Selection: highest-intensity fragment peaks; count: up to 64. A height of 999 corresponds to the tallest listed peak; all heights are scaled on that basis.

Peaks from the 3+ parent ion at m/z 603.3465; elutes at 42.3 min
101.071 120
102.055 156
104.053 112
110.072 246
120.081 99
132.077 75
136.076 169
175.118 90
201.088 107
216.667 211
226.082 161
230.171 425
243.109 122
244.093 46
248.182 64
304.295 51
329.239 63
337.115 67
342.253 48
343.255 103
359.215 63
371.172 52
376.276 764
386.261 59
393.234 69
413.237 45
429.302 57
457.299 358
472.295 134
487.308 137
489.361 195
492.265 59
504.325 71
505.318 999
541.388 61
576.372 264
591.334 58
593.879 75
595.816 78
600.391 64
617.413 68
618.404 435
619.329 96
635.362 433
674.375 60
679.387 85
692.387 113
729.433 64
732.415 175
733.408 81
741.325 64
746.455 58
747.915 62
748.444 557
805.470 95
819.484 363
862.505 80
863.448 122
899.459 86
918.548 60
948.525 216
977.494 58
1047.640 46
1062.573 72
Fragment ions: y2 = 505.318 | y1 = 376.276 | b4 = 748.444 | y3 = 618.404 | b3 = 635.362 | cleaved tag = 230.171 | b5 = 819.484 | b6 = 948.525 | Y immonium = 136.076 | int(EN-H2O) = 226.082 | E immonium = 102.055 | y2-H2O = 487.308 | b2 = 472.295 | int(NQ) = 243.109 | Q immonium = 101.071 | int(AE) = 201.088 | b7 = 1062.573 | y3-H2O = 600.391 | y4-NH3 = 729.433 | b1 = 359.215 | y4 = 746.455 | int(EN) = 244.093
Peptide call: [TMT6plex]-ELYLAENQIEK[TMT6plex] (prob. 0.99)
Mass error: +2.4 ppm; Bond coverage: 10 of 10; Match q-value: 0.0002; Organism: Rattus norvegicus; Precursor neutral mass: 1807.018 Da; Stretches of unproven order: none
Looks chimeric with: [TMT6plex]-FDVTLLHTK[TMT6plex]PEVAAQER (4+), giving y1 = 175.118 | b2 = 492.265 | b3 = 591.334 | b4 = 692.387 | b5 = 805.470 | y8 = 899.459 | b6 = 918.548

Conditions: In terms of species, the sample is from Rattus norvegicus. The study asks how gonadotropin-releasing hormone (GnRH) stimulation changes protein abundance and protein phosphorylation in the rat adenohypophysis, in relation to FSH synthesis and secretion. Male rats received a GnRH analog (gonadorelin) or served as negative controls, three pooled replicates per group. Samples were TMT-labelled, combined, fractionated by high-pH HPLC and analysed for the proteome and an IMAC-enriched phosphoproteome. Sample details: material: adenohypophysis; multiplexed conditions: negative control and GnRH (gonadorelin) treated. Digestion: trypsin. Instrument and fragmentation method: Q Exactive HF, HCD.